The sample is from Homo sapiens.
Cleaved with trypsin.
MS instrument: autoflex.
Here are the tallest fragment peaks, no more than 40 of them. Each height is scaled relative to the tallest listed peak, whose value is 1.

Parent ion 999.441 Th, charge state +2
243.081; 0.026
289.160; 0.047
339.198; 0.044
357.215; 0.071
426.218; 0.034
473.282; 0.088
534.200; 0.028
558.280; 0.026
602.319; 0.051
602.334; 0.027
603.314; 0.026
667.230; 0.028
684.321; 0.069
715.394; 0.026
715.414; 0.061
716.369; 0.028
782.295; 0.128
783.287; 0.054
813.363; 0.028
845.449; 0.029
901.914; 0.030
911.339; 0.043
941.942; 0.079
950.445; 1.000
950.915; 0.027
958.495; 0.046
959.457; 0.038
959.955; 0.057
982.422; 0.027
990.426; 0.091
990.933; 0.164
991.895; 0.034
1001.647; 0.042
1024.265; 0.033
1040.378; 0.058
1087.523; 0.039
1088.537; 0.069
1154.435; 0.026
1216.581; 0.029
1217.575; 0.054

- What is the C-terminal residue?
  R, arginine.

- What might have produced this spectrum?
    KIDS(ph)EEEENELEAINR (confidence 99%)

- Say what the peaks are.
  289.160 [y(2)] | 473.282 [y(4)] | 602.319 [y(5)] | 715.414 [y(6)] | 958.495 [y(8)] | 1087.523 [y(9)] | 1216.581 [y(10)] | 357.215 [b(3)] | 782.295 [b(6)] | 911.339 [b(7)] | 1040.378 [b(8)] | 1154.435 [b(9)] | 339.198 [b(3)-18] | 684.321 [b(6)-98] | 813.363 [b(7)-98] | 950.445 [precursor-98^2] | 990.426 [precursor-18^2] | 990.933 [precursor-17^2]

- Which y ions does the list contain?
  y2, y4, y5, y6, y8, y9 and y10.

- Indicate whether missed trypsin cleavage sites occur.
  1; cleavage was missed after K1.